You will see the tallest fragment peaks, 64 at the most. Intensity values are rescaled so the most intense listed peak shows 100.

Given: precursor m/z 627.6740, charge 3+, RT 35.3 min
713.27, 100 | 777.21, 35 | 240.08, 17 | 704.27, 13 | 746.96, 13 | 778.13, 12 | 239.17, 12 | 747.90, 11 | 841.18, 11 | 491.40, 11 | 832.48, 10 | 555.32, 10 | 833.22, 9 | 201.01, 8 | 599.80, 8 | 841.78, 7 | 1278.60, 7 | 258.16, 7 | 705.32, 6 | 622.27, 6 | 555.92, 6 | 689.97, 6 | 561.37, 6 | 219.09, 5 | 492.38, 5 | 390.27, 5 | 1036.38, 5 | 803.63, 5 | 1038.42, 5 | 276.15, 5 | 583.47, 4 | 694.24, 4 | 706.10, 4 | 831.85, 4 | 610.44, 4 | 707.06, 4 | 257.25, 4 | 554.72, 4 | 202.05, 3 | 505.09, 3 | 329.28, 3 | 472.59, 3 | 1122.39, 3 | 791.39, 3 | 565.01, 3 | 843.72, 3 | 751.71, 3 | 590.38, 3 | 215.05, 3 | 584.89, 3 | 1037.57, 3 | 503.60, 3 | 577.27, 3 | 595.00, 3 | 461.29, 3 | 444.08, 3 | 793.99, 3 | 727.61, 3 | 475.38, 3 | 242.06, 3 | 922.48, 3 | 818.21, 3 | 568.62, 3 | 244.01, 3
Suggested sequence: SIQKPEARPELENIEK (0.99)
Molecular formula: C81H137N23O28
Theoretical neutral mass: 1880.0003 Da
Precursor error: -0.1 ppm
Bonds covered: 7 of 15
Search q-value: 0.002
Order not fixed by the main ion series: S1-I2, P5-E6, A7-E12, E15-K16
Fragment annotation: 276.15 y2, 599.80 y10²⁺, 713.27 y12²⁺, 777.21 y13²⁺, 841.18 y14²⁺, 201.01 b2, 329.28 b3, 689.97 b12²⁺, 746.96 b13²⁺, 803.63 b14²⁺, 258.16 y2-H2O, 555.32 y9-H2O²⁺ or y14-H2O³⁺, 704.27 y12-H2O²⁺ or y12-NH3²⁺

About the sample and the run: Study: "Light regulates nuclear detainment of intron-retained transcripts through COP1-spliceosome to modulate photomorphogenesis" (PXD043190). The sample was taken from Arabidopsis thaliana. Protease for the digest: trypsin. These are HCD spectra acquired on Orbitrap Fusion. The fragment scans are low resolution (about ±0.5 m/z).